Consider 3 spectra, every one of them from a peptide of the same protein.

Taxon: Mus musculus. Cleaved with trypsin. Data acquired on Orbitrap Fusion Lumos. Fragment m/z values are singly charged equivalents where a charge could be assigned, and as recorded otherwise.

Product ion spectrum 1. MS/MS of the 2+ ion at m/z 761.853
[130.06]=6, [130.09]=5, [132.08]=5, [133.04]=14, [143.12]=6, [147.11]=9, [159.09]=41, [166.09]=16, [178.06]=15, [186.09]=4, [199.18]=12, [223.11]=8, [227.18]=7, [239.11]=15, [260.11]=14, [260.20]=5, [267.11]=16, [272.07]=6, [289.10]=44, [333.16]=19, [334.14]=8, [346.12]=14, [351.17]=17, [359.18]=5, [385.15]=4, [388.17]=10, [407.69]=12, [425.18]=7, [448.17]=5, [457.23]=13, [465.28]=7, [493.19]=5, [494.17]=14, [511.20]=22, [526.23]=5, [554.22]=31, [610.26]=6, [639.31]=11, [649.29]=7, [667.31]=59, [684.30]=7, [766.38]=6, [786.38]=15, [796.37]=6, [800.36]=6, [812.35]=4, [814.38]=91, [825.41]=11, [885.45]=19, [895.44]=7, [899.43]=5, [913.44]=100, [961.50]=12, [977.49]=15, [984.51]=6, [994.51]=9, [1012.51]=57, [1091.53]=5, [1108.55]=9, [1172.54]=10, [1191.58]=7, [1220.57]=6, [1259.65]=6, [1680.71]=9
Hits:
1) HESAEIFVVC(+57.02)QGF	very strong
Fragment assignments: 133.04 is imm C(cam), 166.09 is y1, 186.09 is int QG, 223.11 is y2, 239.11 is a2, 260.11 is int VC(+57.02), 267.11 is b2, 289.10 is int C(+57.02)Q, 333.16 is y3-H2O, 334.14 is y3-NH3, 346.12 is int C(+57.02)QG, 351.17 is y3, 359.18 is int VVC(+57.02), 388.17 is int VC(+57.02)Q, 407.69 is b7 2+, 425.18 is b4, 457.23 is b8 2+, 493.19 is y4-H2O, 494.17 is y4-NH3, 511.20 is y4, 554.22 is b5, 610.26 is y5, 639.31 is a6, 649.29 is b6-H2O, 667.31 is b6, 786.38 is a7, 796.37 is b7-H2O, 814.38 is b7, 885.45 is a8, 895.44 is b8-H2O, 913.44 is b8, 1012.51 is b9, 1172.54 is b10

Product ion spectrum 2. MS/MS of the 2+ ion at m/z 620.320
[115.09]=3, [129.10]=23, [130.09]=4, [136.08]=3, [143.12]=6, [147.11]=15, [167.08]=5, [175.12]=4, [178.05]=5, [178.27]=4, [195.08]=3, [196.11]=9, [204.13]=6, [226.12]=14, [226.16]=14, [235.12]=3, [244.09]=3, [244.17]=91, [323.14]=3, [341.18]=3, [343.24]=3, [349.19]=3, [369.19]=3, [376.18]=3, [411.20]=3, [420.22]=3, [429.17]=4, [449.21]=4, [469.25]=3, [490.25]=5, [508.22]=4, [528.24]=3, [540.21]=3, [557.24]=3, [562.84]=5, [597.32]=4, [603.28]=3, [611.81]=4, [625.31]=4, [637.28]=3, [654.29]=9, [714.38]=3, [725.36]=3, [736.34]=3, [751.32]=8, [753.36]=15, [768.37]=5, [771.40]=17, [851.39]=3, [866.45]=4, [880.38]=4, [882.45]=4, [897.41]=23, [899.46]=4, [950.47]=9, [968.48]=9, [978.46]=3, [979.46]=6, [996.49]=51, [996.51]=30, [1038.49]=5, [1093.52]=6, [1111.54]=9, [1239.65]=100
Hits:
1) KS(+27.99)PQGQNEVPK	strong
Fragment assignments: 129.10 is y1-H2O, 130.09 is y1-NH3, 147.11 is y1, 226.12 is b2-H2O, 226.16 is y2-H2O, 244.09 is int NE, 244.17 is y2, 341.18 is b3, 343.24 is y3, 411.20 is int PQGQ, 429.17 is int GQNE, 449.21 is b8 2+, 469.25 is b4, 490.25 is y9-NH3 2+, 611.81 is parent-NH3 2+, 714.38 is y6, 768.37 is b7, 771.40 is y7, 880.38 is b8-NH3, 897.41 is b8, 899.46 is y8, 968.48 is a9, 978.46 is b9-H2O, 979.46 is b9-NH3, 996.49 is b9, 996.51 is y9, 1093.52 is b10, 1111.54 is y10

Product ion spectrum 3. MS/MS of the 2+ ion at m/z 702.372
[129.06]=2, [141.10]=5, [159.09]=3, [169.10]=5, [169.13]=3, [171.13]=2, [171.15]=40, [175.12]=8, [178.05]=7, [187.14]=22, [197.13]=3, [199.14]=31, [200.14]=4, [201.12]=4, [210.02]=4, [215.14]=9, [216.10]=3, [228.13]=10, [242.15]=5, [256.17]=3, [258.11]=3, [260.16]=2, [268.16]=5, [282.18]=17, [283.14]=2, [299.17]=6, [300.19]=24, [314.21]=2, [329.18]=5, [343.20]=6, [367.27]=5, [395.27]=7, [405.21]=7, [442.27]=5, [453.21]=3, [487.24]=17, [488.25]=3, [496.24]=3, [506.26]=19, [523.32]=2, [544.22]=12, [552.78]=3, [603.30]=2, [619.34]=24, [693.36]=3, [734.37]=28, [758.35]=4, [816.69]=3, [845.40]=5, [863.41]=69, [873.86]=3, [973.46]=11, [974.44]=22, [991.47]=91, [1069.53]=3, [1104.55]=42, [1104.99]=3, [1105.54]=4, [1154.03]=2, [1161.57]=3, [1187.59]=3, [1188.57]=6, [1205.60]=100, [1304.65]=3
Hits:
1) VVTLQEDITTER	very strong
Fragment assignments: 171.15 is a2, 175.12 is y1, 187.14 is int TL-CO, 197.13 is int TL-H2O, 199.14 is b2, 201.12 is int VT, 215.14 is int TL, 242.15 is int LQ, 258.11 is int QE, 282.18 is b3-H2O, 300.19 is b3, 314.21 is int VTL, 343.20 is int TLQ, 395.27 is b4-H2O, 405.21 is y3, 442.27 is int VTLQ, 487.24 is y8-H2O 2+, 488.25 is y4-H2O, 496.24 is y8 2+, 506.26 is y4, 523.32 is b5-H2O, 552.78 is y9 2+, 603.30 is y10 2+, 619.34 is y5, 693.36 is parent-H2O 2+, 734.37 is y6, 845.40 is y7-H2O, 863.41 is y7, 973.46 is y8-H2O, 974.44 is y8-NH3, 991.47 is y8, 1104.55 is y9, 1187.59 is y10-H2O, 1188.57 is y10-NH3, 1205.60 is y10

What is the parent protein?
pre-rRNA 2'-O-ribose RNA methyltransferase FTSJ3 (Ftsj3, Q9DBE9).

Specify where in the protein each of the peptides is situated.
VVTLQEDITTER (86-97), HESAEIFVVCQGF (188-200), KSPQGQNEVPK (575-585).

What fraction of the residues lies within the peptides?
36/838 residues (4%).